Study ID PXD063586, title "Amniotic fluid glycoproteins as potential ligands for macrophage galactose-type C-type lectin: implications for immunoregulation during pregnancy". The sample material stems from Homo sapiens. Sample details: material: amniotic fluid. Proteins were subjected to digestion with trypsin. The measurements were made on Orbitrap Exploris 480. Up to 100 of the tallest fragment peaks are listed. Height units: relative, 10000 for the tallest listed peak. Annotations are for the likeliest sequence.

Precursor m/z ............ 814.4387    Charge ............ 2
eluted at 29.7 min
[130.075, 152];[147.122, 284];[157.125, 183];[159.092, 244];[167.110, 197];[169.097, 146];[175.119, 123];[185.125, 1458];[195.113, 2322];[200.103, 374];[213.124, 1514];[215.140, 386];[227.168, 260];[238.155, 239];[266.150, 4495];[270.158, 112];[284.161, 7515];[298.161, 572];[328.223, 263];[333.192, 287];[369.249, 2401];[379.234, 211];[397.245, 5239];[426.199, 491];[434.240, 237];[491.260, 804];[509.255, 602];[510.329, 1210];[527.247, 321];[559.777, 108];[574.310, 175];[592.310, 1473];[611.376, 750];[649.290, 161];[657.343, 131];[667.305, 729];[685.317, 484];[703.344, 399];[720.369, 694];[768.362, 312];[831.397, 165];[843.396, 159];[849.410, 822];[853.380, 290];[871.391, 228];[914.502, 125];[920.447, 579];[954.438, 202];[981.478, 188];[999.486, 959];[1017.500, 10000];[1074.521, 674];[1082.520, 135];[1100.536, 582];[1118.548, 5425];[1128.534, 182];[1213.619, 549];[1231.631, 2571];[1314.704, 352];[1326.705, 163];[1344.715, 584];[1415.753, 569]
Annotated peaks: {"y2": 333.192, "y3": 434.240, "y4": 491.260, "y5": 592.310, "y6": 720.369, "y7": 849.410, "y8": 920.447, "y9": 1017.500, "y9++": 509.255, "y10": 1118.548, "y10++": 559.777, "y11": 1231.631, "y12": 1344.715, "y13": 1415.753, "b2": 213.124, "b3": 284.161, "b4": 397.245, "b5": 510.329, "b6": 611.376, "y6-NH3": 703.344, "y7-H2O": 831.397, "y9-H2O": 999.486, "y10-H2O": 1100.536, "y11-H2O": 1213.619, "y12-H2O": 1326.705, "b2-H2O": 195.113, "b3-H2O": 266.150, "b4-H2O": 379.234, "a4": 369.249, "internal PA": 169.097, "internal LT": 215.140, "internal LLT": 328.223, "internal PAEQ": 426.199, "internal PAEQT": 527.247, "imm W": 159.092}
ID: [Delta:H(2)C(2)]-VSALLTPAEQTGTWK, 90%
Mods: an acetaldehyde adduct on the N-terminus
Precursor mass error: +0.7 ppm
Matched intensity: 87%
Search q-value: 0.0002
Species: Homo sapiens
Precursor neutral mass: 1626.863 Da